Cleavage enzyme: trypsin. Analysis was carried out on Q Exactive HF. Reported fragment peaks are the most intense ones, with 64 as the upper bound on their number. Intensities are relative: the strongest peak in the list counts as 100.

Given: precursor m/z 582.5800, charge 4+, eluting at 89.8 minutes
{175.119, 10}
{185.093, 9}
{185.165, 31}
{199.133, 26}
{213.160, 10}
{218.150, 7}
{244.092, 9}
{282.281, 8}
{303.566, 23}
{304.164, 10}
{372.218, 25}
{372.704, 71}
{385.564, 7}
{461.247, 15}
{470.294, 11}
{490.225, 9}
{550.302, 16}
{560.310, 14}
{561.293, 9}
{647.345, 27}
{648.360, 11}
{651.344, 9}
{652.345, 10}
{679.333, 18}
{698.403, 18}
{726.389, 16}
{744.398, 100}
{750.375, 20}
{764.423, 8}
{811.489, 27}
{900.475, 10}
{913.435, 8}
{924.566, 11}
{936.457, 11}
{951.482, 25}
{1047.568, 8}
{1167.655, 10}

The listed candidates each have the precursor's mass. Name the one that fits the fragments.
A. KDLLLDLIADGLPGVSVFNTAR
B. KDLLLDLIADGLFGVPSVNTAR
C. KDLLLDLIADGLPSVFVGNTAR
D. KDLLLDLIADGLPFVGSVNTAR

B (KDLLLDLIADGLFGVPSVNTAR). A count of matched b and y ions gives 8 for A, 13 for B, 8 for C and 10 for D.

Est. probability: 99%
Explained peaks:
175.12  y1 +R
461.25  y4 +NTA
560.31  y5 +V
647.35  y6 +S
744.40  y7 +P
372.70  y7^2
900.48  y9 +GV
1047.57  y10 +F
470.29  b4
698.40  b6 +LD
811.49  b7 +L
924.57  b8 +I
1167.66  b11 +ADG
726.39  y7-H2O
185.09  internal PS
244.09  internal ADG
304.16  internal FGV